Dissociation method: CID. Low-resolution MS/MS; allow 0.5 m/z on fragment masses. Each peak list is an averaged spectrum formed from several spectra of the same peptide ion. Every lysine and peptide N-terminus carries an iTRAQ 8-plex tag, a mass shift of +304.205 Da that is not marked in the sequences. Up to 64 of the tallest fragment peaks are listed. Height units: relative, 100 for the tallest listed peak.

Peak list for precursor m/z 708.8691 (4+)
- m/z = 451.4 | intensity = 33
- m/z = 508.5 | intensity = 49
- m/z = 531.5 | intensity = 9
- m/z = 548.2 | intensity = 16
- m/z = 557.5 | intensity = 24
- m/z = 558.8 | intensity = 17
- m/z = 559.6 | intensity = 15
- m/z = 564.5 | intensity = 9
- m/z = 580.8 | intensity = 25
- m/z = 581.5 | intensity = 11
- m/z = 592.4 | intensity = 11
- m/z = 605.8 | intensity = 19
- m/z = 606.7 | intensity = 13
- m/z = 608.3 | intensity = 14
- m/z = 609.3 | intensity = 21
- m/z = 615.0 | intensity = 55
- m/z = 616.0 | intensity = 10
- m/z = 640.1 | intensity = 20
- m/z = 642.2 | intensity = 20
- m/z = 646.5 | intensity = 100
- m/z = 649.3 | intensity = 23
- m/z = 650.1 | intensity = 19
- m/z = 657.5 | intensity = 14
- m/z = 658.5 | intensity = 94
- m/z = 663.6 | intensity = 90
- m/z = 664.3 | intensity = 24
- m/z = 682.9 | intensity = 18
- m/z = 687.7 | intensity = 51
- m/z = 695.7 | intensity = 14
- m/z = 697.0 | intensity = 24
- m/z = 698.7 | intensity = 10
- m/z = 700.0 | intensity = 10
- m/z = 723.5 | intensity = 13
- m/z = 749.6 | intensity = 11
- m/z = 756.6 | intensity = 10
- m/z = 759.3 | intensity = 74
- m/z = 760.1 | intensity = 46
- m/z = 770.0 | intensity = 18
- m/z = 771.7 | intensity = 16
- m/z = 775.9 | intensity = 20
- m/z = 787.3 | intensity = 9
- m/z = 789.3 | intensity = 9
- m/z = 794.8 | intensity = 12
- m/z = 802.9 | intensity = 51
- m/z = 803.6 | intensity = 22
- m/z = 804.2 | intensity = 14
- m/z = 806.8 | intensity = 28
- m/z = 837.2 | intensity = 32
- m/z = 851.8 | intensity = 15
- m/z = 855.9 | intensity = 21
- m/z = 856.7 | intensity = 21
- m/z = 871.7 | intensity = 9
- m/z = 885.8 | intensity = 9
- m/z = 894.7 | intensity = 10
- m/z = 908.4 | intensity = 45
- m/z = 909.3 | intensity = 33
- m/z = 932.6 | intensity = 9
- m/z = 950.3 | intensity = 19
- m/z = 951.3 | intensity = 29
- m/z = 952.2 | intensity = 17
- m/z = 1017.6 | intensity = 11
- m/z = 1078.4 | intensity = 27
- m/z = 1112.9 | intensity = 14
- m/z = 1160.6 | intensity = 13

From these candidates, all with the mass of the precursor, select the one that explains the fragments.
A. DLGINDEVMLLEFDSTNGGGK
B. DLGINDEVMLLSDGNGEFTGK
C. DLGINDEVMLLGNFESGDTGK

Option B.

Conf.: 99%
Peak labels: {"y1": 451.4, "y2": 508.5, "y3": 609.3, "y4": 756.6, "y9^2": 615.0, "y10^2": 658.5, "y12^2": 771.7, "y13^2": 837.2, "y15^2": 951.3, "b6": 932.6, "b8": 1160.6, "b11^2": 759.3, "b12^2": 802.9, "y3-NH3": 592.4}